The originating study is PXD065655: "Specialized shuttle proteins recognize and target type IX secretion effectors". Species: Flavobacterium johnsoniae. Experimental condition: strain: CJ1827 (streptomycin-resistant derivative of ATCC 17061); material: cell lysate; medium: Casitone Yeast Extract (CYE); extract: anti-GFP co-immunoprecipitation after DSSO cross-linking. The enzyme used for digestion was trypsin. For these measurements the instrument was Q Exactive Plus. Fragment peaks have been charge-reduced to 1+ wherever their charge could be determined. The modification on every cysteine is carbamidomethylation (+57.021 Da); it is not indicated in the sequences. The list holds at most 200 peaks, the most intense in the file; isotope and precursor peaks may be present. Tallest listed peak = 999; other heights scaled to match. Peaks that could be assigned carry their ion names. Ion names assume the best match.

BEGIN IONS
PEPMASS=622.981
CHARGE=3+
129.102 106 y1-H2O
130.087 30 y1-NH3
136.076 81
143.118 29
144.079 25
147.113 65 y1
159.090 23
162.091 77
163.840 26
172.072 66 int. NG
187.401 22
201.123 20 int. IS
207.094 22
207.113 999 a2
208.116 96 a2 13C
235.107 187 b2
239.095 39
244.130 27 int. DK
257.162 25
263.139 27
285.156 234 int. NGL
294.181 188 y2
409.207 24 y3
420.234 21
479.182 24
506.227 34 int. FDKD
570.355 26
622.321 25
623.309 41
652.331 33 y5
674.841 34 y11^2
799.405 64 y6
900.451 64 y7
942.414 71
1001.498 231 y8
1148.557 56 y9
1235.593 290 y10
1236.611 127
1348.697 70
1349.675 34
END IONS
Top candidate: SFNGLISFTTFDKDFK (prob. 99%)
Modifications: none
Explained intensity: 77%
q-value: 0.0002
Source protein: MG2 domain-containing protein (SAMN05444388_101507, A0A1M5GQ84)
Position in protein: 464-479
Precursor neutral mass: 1865.921 Da